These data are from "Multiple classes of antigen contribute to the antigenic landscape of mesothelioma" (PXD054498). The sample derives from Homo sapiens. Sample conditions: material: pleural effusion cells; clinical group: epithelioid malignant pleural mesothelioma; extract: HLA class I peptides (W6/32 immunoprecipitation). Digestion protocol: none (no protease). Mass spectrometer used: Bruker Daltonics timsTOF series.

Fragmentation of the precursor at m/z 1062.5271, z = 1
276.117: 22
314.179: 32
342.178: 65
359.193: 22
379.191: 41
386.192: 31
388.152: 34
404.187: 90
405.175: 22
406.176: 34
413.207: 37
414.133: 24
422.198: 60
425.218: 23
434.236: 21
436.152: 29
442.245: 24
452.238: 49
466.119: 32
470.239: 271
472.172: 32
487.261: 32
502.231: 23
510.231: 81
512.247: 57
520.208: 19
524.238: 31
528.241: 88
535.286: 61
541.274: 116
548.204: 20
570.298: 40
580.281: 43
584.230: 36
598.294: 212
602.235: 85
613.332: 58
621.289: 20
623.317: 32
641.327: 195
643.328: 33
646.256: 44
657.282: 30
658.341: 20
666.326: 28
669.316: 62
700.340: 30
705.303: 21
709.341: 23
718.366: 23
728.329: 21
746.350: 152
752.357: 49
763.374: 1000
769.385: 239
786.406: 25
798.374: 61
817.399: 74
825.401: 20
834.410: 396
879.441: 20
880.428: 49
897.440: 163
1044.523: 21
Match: EVAPMLQQF - 99%
Precursor error: -1.6 ppm; Share of listed intensity explained: 70%; Backbone bonds with an ion: 7 of 8; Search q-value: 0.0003; Measured neutral mass: 1061.520 Da; Order not fixed by the main ion series: E1-V2
Peak assignments: 342.178 (internal PML) | 379.191 (b4-H2O+) | 404.187 (y3-H2O+) | 422.198 (y3+) | 470.239 (internal PMLQ) | 510.231 (b5-H2O+) | 528.241 (b5+) | 535.286 (y4+) | 598.294 (internal PMLQQ) | 613.332 (a6+) | 623.317 (b6-H2O+) | 641.327 (b6+) | 666.326 (y5+) | 746.350 (y6-NH3+) | 752.357 (b7-NH3+) | 763.374 (y6+) | 769.385 (b7+) | 834.410 (y7+) | 879.441 (b8-H2O+) | 880.428 (b8-NH3+) | 897.440 (b8+) | 1044.523 (precursor-H2O+)